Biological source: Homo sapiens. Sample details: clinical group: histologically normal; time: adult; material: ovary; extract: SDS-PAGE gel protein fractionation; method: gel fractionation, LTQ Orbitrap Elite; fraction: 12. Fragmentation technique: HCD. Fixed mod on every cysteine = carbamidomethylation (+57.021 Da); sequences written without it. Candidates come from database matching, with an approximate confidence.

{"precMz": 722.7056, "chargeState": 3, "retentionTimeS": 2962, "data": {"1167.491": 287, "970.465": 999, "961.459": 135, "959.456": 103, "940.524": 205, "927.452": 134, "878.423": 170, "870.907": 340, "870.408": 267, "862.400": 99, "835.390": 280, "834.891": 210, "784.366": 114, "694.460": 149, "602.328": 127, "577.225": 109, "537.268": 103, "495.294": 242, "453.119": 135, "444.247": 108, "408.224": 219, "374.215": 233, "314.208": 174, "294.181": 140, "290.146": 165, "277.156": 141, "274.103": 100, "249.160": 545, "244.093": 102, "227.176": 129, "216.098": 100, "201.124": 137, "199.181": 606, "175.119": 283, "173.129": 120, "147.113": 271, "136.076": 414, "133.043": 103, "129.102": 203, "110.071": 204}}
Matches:
* LISLATGHREEGGENLDQAR (confidence 90%)
Molecular formula: C89H148N30O33
Theoretical neutral mass: 2165.0825 Da
Explained intensity: 54%
Species: Homo sapiens
Order not fixed by the main ion series: G7-E11, G12-N15, L16-D17, Q18-A19
Interpreted peaks:
110.071: imm(H)
173.129: int. IS-CO
175.119: y(1)
199.181: a(2)
201.124: int. IS
216.098: int. EN-CO
227.176: b(2)
244.093: int. EN
314.208: b(3)
374.215: y(3)
602.328: y(5)
784.366: y(14) 2+
834.891: y(15) 2+
835.390: y(15) 2+ isotope
870.408: y(16) 2+
870.907: y(16) 2+ isotope
959.456: y(9)
961.459: y(18)-H2O 2+
970.465: y(18) 2+